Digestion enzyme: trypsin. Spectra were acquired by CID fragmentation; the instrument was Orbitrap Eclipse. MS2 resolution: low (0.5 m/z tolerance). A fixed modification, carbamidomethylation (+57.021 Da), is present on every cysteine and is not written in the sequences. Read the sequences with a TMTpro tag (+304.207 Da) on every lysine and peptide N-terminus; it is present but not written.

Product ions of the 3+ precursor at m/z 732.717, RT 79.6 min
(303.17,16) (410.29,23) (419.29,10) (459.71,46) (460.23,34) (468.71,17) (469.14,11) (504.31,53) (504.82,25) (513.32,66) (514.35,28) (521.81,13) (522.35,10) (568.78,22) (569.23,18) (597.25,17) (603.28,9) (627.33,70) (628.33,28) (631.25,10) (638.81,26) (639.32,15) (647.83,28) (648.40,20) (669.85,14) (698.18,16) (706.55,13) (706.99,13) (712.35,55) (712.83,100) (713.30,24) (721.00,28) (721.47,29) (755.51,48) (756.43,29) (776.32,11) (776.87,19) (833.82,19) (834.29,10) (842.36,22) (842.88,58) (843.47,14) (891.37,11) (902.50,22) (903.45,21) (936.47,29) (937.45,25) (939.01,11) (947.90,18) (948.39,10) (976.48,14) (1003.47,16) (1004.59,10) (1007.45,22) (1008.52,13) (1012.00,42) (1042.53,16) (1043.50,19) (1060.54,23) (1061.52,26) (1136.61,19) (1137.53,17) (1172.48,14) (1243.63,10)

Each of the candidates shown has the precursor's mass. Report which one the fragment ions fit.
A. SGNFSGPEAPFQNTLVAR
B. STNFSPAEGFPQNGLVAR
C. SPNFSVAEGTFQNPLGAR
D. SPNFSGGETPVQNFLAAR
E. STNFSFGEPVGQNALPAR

Answer: C

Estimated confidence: very strong, 99%
Interpreted peaks: 303.17 y3 | 513.32 y5 | 627.33 y6 | 755.51 y7 | 902.50 y8 | 1003.47 y9 | 1060.54 y10 | 603.28 b3 | 936.47 b6 | 1007.45 b7 | 504.31 b7++ | 1136.61 b8 | 597.25 b9++ | 647.83 b10++ | 721.47 b11++ | 842.88 b13++ | 976.48 b16++ | 1012.00 b17++ | 1043.50 y10-NH3 | 1243.63 y12-NH3 | 638.81 b10-H2O++ | 712.35 b11-H2O++ | 514.35 y5 iso1 | 628.33 y6 iso1 | 756.43 y7 iso1 | 1004.59 y9 iso1 | 1008.52 b7 iso1 | 1137.53 b8 iso1